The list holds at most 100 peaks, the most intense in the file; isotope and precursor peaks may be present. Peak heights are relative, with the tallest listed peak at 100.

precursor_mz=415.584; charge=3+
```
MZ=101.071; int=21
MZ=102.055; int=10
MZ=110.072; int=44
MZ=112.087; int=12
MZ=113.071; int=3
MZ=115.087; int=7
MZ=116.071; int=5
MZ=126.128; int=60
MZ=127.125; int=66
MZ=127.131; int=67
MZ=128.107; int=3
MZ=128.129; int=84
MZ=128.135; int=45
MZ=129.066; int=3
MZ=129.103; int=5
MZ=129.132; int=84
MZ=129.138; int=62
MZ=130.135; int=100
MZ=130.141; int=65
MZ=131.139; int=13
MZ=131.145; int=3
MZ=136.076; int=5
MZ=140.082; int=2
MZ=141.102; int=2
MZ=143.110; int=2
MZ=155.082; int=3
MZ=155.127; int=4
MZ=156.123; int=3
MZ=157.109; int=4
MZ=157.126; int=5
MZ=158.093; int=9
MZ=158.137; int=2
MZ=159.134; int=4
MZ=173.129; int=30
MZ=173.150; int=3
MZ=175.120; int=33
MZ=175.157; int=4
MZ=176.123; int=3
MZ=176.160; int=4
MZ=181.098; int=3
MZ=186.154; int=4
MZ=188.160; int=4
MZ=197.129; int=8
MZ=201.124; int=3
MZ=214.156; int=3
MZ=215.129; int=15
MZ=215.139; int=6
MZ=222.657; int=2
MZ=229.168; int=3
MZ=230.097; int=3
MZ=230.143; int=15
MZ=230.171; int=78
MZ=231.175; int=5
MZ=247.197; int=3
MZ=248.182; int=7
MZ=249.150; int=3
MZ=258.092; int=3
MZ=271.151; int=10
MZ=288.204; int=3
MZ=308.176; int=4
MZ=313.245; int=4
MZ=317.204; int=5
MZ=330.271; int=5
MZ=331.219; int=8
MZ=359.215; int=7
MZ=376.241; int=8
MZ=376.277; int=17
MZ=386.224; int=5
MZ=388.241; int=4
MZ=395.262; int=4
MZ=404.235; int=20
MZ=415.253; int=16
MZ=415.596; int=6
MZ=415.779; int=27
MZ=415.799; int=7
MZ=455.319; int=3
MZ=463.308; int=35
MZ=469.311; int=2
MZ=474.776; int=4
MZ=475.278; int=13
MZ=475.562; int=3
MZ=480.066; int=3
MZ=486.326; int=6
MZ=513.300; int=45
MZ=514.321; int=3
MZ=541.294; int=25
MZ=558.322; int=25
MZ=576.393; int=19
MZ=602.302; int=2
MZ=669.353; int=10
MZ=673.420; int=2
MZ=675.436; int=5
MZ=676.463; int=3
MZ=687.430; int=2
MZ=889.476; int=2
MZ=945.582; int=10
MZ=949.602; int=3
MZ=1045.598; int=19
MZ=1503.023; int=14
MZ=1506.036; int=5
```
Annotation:
y1 376.277
y2 463.308
y3 576.393
b1 317.204
b2 404.235
b3 541.294
b3²⁺ 271.151
b4 669.353
y4-NH3 687.430
b2-H2O 386.224
a2 376.241
a3 513.300
Imm-Q 101.071
Imm-H 110.072
tag ion 230.171
tag reporter 126.128
tag reporter 127.125
tag reporter 127.131
tag reporter 128.129
tag reporter 128.135
tag reporter 129.132
tag reporter 129.138
tag reporter 130.135
tag reporter 130.141
tag reporter 131.139
tag reporter 131.145
tag ion M+1 231.175
Potential peptides:
  [+229.1629]-SSHQLSK[+229.1629]	0.95
Formula: C48[13C]8H95N13[15N]2O16 | Calculated monoisotopic mass: 1243.7290 Da | Explained intensity: 68% | Backbone bonds with an ion: 6 of 6 | Protein match: Bridge-like lipid transfer protein family member 1 (BLTP1, Q2LD37) | Location: 2915-2921 | Taxon: Homo sapiens | Measured neutral mass: 1243.730 Da

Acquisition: The sample originates from Homo sapiens. Conditions of this sample: strain: iPSC line with NKX2-1 GFP and SFTPC tdTomato reporters; material: iPSC-derived alveolar epithelial type 2 cells; genotype: doxycycline-inducible KRAS G12D in AAVS1; extract: whole proteome; tmt mix: doxycycline vs vehicle. The proteins were cleaved with trypsin. What were the spectra measured on? Q Exactive HF-X. Note that fragments of known charge are reported as if singly charged.